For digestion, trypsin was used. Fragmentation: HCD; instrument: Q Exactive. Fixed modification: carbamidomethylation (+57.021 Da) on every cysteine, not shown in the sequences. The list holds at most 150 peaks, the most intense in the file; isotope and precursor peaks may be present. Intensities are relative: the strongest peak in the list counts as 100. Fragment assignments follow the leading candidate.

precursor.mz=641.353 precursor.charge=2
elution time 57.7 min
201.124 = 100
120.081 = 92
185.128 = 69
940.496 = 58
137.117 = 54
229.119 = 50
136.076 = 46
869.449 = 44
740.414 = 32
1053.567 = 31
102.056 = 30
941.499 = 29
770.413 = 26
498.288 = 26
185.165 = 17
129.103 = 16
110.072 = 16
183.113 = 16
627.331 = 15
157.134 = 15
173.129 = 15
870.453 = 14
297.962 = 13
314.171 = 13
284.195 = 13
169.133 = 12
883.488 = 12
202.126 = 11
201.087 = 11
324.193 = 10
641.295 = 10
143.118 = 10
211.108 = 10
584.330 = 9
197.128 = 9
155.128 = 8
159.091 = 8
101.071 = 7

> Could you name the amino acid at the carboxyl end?
R = arginine.

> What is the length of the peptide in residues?
A total of 11 residues.

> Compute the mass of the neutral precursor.
1280.691 Da, found by subtracting 1.00728 from the m/z and multiplying the difference by 2.

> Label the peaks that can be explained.
185.128 = y1 +R(+10); 314.171 = y2 +E; 498.288 = y4 +AL; 627.331 = y5 +E; 740.414 = y6 +L; 869.449 = y7 +E; 940.496 = y8 +A; 1053.567 = y9 +L; 229.119 = b2 +EV; 211.108 = b2-H2O; 324.193 = b3-H2O; 102.056 = a1; 201.124 = a2; 201.087 = internal-AE; 284.195 = internal-VLA; 202.126 = a2+i; 870.453 = y7+i; 941.499 = y8+i

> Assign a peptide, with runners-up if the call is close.
EVLAELEALER(+10)
Confidence: near certain
Not ruled out: none

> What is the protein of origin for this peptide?
Phosphoenolpyruvate carboxykinase [GTP], mitochondrial (PCK2, Q16822, Homo sapiens), residues 625 to 635.

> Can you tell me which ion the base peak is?
The signal at m/z 201.124 corresponds to a2, namely the first 2 residues (EV), charge 1+, minus CO.